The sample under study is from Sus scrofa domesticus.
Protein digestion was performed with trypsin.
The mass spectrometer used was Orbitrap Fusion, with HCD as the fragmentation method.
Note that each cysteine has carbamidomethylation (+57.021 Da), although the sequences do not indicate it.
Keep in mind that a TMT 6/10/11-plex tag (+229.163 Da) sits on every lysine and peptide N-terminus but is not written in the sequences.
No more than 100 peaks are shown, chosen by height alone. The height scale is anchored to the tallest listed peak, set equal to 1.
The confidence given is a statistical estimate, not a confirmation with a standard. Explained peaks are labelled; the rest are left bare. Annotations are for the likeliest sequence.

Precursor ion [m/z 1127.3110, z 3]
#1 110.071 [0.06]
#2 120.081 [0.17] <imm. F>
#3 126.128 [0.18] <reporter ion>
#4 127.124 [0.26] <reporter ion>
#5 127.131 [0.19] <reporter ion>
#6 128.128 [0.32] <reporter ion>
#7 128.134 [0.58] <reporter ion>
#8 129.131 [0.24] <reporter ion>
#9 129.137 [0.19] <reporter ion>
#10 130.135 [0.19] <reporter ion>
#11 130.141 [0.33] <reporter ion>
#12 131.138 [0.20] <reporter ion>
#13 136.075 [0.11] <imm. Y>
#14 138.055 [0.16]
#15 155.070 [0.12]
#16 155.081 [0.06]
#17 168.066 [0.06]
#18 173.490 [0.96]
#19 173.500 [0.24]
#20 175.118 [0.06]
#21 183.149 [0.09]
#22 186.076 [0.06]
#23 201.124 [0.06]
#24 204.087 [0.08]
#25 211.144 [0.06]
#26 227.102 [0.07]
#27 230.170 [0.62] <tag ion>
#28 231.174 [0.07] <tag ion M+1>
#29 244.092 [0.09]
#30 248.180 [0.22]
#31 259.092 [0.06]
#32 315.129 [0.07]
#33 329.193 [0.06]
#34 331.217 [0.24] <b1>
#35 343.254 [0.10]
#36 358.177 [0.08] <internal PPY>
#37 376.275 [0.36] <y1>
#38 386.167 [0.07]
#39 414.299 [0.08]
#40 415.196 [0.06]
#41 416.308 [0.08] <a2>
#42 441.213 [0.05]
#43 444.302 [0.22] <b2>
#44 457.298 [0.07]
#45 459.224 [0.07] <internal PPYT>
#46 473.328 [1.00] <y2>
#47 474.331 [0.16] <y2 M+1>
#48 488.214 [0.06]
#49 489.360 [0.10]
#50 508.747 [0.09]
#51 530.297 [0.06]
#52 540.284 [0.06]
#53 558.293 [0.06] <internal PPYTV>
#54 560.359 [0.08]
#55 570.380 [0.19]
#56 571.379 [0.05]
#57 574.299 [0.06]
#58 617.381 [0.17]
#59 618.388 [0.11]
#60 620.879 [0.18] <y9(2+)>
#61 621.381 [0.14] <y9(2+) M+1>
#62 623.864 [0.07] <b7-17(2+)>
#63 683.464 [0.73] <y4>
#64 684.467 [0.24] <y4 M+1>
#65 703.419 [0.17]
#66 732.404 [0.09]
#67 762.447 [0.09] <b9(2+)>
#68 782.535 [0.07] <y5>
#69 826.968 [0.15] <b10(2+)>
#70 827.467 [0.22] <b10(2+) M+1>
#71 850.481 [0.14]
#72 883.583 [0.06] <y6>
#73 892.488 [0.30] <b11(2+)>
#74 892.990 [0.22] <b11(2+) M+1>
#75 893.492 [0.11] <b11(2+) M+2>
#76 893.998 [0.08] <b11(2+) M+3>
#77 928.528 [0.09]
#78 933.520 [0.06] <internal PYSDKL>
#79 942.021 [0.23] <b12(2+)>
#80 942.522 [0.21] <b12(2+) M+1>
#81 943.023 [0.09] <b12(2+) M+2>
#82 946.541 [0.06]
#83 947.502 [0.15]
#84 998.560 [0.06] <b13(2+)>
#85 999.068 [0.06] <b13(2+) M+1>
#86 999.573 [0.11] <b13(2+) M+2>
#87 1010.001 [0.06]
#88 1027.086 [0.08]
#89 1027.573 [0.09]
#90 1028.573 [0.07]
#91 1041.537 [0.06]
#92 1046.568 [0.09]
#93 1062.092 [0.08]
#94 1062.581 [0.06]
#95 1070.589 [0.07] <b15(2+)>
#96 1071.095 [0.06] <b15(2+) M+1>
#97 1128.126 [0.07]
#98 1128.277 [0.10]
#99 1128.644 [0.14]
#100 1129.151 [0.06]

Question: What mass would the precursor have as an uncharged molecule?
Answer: Neutral mass = 3 × (m/z − 1.00728) = 3378.911 Da.

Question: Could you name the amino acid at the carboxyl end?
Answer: Lysine (K)

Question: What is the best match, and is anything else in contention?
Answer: TIPYSDKLFEMVLGSPPYTVPLPK [almost certain]